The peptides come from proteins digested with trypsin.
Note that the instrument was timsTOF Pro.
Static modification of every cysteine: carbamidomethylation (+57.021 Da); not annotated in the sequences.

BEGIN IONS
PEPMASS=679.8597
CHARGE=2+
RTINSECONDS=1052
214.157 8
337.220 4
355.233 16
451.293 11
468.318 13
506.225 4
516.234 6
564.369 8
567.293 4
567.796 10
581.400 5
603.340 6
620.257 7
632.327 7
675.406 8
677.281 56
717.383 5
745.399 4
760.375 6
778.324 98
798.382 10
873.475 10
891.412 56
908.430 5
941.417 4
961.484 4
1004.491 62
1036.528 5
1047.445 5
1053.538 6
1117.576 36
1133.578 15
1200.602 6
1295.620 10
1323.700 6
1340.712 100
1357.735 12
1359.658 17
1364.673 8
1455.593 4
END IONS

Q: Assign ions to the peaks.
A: y4 (506.23), y5 +N (620.26), y6 +G (677.28), y7 +T (778.32), y8 +L (891.41), y9 +L (1004.49), y10 +I (1117.58), b3 +QII (355.23), b4 +L (468.32), b5 +L (581.40), b3-H2O (337.22), b4-NH3 (451.29), b5-NH3 (564.37), a2 (214.16)

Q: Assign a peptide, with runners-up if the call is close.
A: QIILLTGNDSER [99%]

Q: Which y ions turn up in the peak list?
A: y4, y5, y6, y7, y8, y9 and y10.

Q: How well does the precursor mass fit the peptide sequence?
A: The deviation from the calculated m/z of 679.8673 is -11.2 ppm.

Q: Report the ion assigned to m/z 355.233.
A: m/z 355.233: b3, the first 3 residues (QII), charge 1+.